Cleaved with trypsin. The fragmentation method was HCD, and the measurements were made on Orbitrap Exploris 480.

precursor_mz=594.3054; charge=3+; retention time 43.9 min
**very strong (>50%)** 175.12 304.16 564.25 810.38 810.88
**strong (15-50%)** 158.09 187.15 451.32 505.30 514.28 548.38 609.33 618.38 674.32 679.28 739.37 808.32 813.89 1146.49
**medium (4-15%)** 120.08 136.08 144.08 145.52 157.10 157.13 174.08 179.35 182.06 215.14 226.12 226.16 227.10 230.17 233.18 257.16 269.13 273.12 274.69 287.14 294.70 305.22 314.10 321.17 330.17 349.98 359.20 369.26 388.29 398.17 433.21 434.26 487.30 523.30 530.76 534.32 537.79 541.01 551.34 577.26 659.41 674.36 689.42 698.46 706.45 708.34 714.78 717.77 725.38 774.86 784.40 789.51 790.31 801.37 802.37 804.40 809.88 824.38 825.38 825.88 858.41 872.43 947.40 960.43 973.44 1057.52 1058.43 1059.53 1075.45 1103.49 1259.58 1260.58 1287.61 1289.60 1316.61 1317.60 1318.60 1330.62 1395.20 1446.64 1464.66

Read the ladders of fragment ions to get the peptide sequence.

Precursor m/z 594.3054 at 3+ works out to 1779.894 Da neutral mass.

y ladder, starting at 19.018 for water plus a proton, read from the C-terminus:
y1 175.12: +156.10 = R
y2 304.16: +129.04 = E
y3 433.21: +129.05 = E
y4 564.25: +131.04 = M
y5 679.28: +115.03 = D
y6 808.32: +129.04 = E
From the last y ion to the intact peptide (MH+): 972.58 = a gap that this step does not resolve

Beginning at a proton (1.007), read the b ions from the N-terminus:
b1 434.26: +433.25 = E with the terminal +304.21
b2 505.30: +71.04 = A
b3 618.38: +113.08 = L/I
b4 689.42: +71.04 = A

From b 689.42, y 808.32 and the neutral mass: 284.17 = a gap that fits Q + R (order open)

Result: (tmtpro)-EALA[284.17]EDMEER, incomplete where a mass is shown. Mass does not tell L from I, so L stands for either.

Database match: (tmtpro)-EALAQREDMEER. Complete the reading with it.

284.17 Da is QR, whose residues add up to 284.160.
The whole peptide comes to 1779.875 Da, against 1779.894 measured.

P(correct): 0.99
Marked peaks: 175.12 = y1 | 304.16 = y2 | 433.21 = y3 | 564.25 = y4 | 679.28 = y5 | 808.32 = y6 | 674.32 = y11++ | 434.26 = b1 | 505.30 = b2 | 618.38 = b3 | 689.42 = b4 | 487.30 = b6++ | 609.33 = b8++ | 739.37 = b10++ | 158.09 = y1-NH3 | 287.14 = y2-NH3 | 790.31 = y6-H2O | 947.40 = y7-NH3 | 1075.45 = y8-NH3 | 1146.49 = y9-NH3 | 1259.58 = y10-NH3 | 1330.62 = y11-NH3 | 305.22 = tag ion | 1260.58 = y10-NH3 isotope